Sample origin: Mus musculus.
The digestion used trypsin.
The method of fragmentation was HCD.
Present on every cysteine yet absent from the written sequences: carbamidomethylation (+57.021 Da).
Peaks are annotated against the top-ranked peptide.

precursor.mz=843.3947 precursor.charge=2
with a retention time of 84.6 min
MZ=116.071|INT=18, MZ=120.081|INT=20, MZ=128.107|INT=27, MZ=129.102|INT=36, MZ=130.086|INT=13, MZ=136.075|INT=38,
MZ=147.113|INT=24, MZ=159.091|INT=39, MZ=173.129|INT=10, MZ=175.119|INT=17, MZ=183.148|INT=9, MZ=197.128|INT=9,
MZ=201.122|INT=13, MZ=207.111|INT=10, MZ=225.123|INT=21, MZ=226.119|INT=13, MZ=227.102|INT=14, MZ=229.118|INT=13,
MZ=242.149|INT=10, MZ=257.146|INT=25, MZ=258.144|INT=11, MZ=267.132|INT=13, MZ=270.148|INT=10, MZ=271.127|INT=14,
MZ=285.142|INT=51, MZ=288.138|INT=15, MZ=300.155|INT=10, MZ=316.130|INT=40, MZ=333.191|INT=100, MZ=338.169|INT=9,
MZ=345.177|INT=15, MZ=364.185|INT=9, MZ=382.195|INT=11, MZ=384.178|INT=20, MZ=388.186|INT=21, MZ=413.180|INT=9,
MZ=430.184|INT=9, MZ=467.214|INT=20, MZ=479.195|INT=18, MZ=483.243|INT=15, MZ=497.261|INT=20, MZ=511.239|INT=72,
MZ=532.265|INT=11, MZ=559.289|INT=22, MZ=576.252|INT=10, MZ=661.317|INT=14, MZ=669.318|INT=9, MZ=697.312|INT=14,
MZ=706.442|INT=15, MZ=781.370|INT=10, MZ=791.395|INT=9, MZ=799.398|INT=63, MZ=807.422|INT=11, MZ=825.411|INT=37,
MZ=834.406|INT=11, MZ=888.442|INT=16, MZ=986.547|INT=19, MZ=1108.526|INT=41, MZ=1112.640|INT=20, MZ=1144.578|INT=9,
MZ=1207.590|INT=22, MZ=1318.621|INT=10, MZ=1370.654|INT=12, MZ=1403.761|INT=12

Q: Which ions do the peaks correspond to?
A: y(1) +K (147.113), y(4) +QEQ (532.265), y(5) +E (661.317), y(7) +NI (888.442), y(9) +GY (1108.526), y(10) +V (1207.590), y(11) +Y (1370.654), b(2) +[+42.0106]-LC (316.130), b(3) +Y (479.195), y(1)-H2O (129.102), y(1)-NH3 (130.086), y(2)-NH3 (258.144), a(1) (128.107), a(2) (288.138), immonium Y (136.075)

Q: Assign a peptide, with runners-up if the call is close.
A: [+42.0106]-LCYVGYNIEQEQK
Match probability: 0.85
Close rivals: nothing close

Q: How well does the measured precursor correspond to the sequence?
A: m/z (calc) = 843.3956; error = -1.1 ppm.

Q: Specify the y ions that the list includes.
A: y1, y4, y5, y7, y9, y10 and y11.